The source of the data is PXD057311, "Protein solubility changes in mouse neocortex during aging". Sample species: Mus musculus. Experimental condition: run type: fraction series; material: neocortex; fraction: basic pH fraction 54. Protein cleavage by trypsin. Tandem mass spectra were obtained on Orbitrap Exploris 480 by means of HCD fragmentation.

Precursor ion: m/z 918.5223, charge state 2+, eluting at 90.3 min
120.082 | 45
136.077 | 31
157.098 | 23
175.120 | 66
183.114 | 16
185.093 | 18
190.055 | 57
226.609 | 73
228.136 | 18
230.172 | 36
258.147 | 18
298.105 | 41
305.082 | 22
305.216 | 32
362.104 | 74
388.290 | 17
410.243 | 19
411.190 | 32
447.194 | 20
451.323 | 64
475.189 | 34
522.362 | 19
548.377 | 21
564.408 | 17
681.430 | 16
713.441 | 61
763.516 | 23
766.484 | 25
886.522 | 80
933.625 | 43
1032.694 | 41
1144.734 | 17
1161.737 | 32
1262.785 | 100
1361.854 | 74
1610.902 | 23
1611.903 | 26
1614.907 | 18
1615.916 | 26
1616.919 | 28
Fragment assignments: y1 at 175.120; y4 at 763.516; y6 at 933.625; y7 at 1032.694; y8 at 1161.737; y9 at 1262.785; y10 at 1361.854; y10^2 at 681.430; y12^2 at 766.484; b1 at 190.055; b2 at 305.082; b3 at 362.104; b4 at 475.189; b3-64 at 298.105; b4-64 at 411.190; a4 at 447.194; precursor-64^2 at 886.522; internal VG at 157.098; internal AVG at 228.136; whole tag at 305.216
Peptide call: (ac)-M(ox)DGIVTEVAVGVK(tmtpro)R
Conf.: 99%
Alternatives: none
Elemental formula: C73[13C]7H139N19[15N]2O25S
Precursor mass error: +8.3 ppm
Matched intensity: 59%
Cleavages seen: 10 of 13
Protein match: Polypyrimidine tract-binding protein 2 (Ptbp2, Q91Z31)
Location: 1-14
Neutral mass: 1835.030 Da